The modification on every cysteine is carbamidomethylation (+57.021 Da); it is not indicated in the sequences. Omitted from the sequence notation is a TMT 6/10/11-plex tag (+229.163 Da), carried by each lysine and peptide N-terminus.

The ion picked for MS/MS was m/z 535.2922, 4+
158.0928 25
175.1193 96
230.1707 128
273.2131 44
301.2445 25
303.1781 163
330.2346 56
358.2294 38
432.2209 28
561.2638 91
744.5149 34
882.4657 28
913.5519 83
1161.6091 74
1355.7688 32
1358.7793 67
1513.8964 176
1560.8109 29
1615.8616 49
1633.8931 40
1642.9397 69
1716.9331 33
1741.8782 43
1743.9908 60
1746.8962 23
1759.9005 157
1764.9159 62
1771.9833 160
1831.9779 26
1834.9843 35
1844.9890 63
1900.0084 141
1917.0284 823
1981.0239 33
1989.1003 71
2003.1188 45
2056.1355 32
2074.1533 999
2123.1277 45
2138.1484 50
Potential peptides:
1. QM[Oxidation]KDKQDEEQR | almost certain, 99%
Modifications: oxidation on M2
Molecular formula: C80[13C]12H155N22[15N]3O30S
Calculated monoisotopic mass: 2137.1406 Da
Mass error: -0.4 ppm
Share of listed intensity explained: 31%
Backbone bonds with an ion: 7 of 10
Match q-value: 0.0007
Source protein: Calreticulin (CALR, P27797)
Observed mass: 2137.140 Da
Residues whose order the peaks leave open: K3-D4, K5-D7
Fragment matches:
y(1)-NH3 158.09
y(1) 175.12
tag ion 230.17
y(2) 303.18
a(1) 330.23
b(1) 358.23
y(3) 432.22
y(4) 561.26
b(4)-CH4SO 913.55
y(7) 1161.61
b(7)-CH4SO 1513.90
y(9) 1633.89
b(8)-CH4SO 1642.94
y(10)-CH4SO 1716.93
b(9)-CH4SO 1771.98
prec 2138.15

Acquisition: The sample analysed here came from Homo sapiens. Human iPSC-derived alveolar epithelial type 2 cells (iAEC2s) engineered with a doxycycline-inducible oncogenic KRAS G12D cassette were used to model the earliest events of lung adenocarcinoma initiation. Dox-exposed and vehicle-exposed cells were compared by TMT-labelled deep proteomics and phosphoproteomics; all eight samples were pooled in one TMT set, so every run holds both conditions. Sample details: strain: iPSC line with NKX2-1 GFP and SFTPC tdTomato reporters; material: iPSC-derived alveolar epithelial type 2 cells; genotype: doxycycline-inducible KRAS G12D in AAVS1; extract: whole proteome; tmt mix: doxycycline vs vehicle. Cleaved with trypsin. The experiment used Q Exactive HF-X as its mass spectrometer. Charge deconvolution was applied to those fragments whose charge was readable.